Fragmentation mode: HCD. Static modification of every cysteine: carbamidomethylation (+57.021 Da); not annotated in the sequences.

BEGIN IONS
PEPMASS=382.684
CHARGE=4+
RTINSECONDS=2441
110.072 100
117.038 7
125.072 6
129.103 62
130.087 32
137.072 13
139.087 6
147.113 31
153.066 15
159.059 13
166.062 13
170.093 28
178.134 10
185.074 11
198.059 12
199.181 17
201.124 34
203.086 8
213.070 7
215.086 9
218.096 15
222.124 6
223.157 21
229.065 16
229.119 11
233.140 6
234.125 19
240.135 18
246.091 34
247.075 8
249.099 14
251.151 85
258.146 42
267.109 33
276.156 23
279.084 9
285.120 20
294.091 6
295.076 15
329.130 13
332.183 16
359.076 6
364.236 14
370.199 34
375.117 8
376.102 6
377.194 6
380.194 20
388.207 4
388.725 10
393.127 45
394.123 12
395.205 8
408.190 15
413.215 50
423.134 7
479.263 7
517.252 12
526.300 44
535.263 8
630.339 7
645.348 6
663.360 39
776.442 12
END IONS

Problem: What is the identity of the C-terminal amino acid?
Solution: Lysine, written K.

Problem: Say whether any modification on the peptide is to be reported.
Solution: Yes. To report: oxidation on M3.

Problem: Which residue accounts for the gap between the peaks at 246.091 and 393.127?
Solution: The spacing comes out at 147.036. That corresponds to methionine (M) with oxidation, residue mass 147.035.

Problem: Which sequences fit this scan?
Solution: NMM[Oxidation]MDLLHLHEK, 0.95

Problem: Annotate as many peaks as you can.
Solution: 147.113 y_1 +K, 276.156 y_2 +E, 413.215 y_3 +H, 526.300 y_4 +L, 663.360 y_5 +H, 332.183 y_5 2+, 776.442 y_6 +L, 388.725 y_6 2+, 246.091 b_2 +NM, 393.127 b_3 +M[Oxidation], 129.103 y_1-H2O, 130.087 y_1-NH3, 258.146 y_2-H2O, 395.205 y_3-H2O, 645.348 y_5-H2O, 229.065 b_2-NH3, 329.130 b_3-CH4SO, 375.117 b_3-H2O, 376.102 b_3-NH3, 218.096 a_2, 201.124 int. DL-CO, 223.157 int. LH-CO, 229.119 int. DL, 247.075 int. MD, 249.099 int. HE-H2O, 251.151 int. LH, 267.109 int. HE, 279.084 int. MM[Oxidation], 364.236 int. LLH, 380.194 int. LHE, 388.207 int. HLH, 479.263 int. DLLH, 517.252 int. HLHE, 110.072 immonium H

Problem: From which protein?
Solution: Poly(A)-specific ribonuclease PNLDC1 (PNLDC1, Q8NA58), residues 256 to 267.

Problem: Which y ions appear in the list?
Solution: y1, y2, y3, y4, y5 and y6.